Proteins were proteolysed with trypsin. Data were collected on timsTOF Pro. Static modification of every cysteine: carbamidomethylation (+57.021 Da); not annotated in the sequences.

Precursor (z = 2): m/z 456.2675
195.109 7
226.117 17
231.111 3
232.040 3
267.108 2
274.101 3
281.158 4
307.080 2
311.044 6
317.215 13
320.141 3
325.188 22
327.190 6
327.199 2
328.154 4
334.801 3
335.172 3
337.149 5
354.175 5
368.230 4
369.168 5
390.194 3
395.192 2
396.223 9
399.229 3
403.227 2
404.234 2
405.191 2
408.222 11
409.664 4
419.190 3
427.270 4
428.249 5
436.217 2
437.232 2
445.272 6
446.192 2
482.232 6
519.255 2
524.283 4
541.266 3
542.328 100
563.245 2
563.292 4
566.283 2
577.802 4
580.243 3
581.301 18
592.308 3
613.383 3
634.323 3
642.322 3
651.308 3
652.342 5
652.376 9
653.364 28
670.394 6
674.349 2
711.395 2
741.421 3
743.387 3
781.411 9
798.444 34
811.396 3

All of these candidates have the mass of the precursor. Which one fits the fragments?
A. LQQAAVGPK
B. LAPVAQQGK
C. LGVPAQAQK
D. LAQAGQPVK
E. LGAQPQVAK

Chosen: E (LGAQPQVAK).

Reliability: firm
Labelled peaks:
- 317.215: y3
- 445.272: y4
- 542.328: y5
- 670.394: y6
- 741.421: y7
- 798.444: y8
- 428.249: y4-17
- 653.364: y6-17
- 327.190: y6-17^2+
- 781.411: y8-17
- 226.117: int. QP
- 354.175: int. QPQ
- 396.223: int. PQVA